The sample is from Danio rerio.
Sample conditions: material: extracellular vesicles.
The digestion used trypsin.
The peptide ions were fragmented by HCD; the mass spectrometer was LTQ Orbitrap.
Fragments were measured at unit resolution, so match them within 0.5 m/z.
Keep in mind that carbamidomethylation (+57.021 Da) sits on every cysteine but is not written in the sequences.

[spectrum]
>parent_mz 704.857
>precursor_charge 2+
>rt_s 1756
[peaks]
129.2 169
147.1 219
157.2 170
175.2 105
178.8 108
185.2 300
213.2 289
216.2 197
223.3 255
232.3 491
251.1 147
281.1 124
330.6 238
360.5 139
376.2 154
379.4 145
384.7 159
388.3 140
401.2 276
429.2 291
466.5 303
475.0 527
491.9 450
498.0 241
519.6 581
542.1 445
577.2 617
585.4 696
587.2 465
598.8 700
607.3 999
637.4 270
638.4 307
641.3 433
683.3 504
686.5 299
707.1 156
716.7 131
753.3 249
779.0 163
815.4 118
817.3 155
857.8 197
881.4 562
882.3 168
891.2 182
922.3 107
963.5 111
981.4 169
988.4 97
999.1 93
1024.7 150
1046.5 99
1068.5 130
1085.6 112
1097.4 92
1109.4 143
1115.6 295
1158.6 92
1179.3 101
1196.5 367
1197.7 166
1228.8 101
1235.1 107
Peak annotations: y1 +R (175.2); y2 +G (232.3); y4 +KD (475.0); y6 +YD (753.3); y7 +Q (881.4); y9 +EV (1109.4); y10 +S (1196.5); y10++ (598.8); b2 +LV (213.2); b4 +SE (429.2); b6-H2O (638.4); a2 (185.2); a4 (401.2); y7 isotope (882.3); y10 isotope (1197.7)
Candidate: LVSEVQYDKDGR 99%
PTMs: none | Chemical formula: C60H97N17O22 | Monoisotopic mass: 1407.6994 Da | Intensity explained: 30% | Protein match: Epithelial cell adhesion molecule precursor (epcam, Q568H0) | Residues: 176-187 | Precursor neutral mass: 1407.699 Da | Stretches of unproven order: L1-V2, Y7-D8, K9-D10